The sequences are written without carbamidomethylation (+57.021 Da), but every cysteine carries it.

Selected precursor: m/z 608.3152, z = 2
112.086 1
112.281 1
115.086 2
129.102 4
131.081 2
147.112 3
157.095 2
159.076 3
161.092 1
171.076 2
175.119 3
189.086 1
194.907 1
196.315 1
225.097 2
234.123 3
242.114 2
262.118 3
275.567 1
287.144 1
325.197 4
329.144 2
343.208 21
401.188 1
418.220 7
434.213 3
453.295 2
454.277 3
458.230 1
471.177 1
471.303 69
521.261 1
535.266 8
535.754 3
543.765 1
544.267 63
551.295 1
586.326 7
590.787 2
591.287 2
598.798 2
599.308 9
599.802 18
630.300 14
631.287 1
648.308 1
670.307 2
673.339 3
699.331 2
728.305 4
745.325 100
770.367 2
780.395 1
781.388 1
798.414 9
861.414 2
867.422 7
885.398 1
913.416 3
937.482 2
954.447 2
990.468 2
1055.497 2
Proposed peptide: NFRPDDPARK
How sure: 99%
Modifications: none | Chemical formula: C52H82N18O16 | Calculated monoisotopic mass: 1214.6156 Da | Mass error: +0.2 ppm | Intensity explained: 64% | Bonds covered: 7 of 9 | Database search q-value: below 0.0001 | Order not shown by the fragments: P4-D5, P7-A8
What each peak is:
112.086 1 imm R-NH3
112.281 1 unassigned
115.086 2 unassigned
129.102 4 y1-H2O
131.081 2 unassigned
147.112 3 y1
157.095 2 unassigned
159.076 3 unassigned
161.092 1 unassigned
171.076 2 unassigned
175.119 3 unassigned
189.086 1 unassigned
194.907 1 unassigned
196.315 1 unassigned
225.097 2 unassigned
234.123 3 a2
242.114 2 unassigned
262.118 3 b2
275.567 1 unassigned
287.144 1 unassigned
325.197 4 PAR internal
329.144 2 unassigned
343.208 21 unassigned
401.188 1 b3-NH3
418.220 7 b3
434.213 3 unassigned
453.295 2 y4-H2O
454.277 3 y4-NH3
458.230 1 unassigned
471.177 1 unassigned
471.303 69 y4
521.261 1 unassigned
535.266 8 b9²⁺
535.754 3 unassigned
543.765 1 unassigned
544.267 63 unassigned
551.295 1 y9²⁺
586.326 7 y5
590.787 2 unassigned
591.287 2 unassigned
598.798 2 unassigned
599.308 9 prec-H2O²⁺
599.802 18 prec-NH3²⁺
630.300 14 b5
631.287 1 unassigned
648.308 1 unassigned
670.307 2 unassigned
673.339 3 unassigned
699.331 2 unassigned
728.305 4 b6-NH3
745.325 100 b6
770.367 2 unassigned
780.395 1 y7-H2O
781.388 1 y7-NH3
798.414 9 y7
861.414 2 unassigned
867.422 7 unassigned
885.398 1 unassigned
913.416 3 b8
937.482 2 y8-NH3
954.447 2 unassigned
990.468 2 unassigned
1055.497 2 unassigned

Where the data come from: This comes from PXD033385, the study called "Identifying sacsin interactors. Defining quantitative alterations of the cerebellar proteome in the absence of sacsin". Species listed for the study: Homo sapiens and Mus musculus. The protease here was trypsin. Fragmentation method: HCD.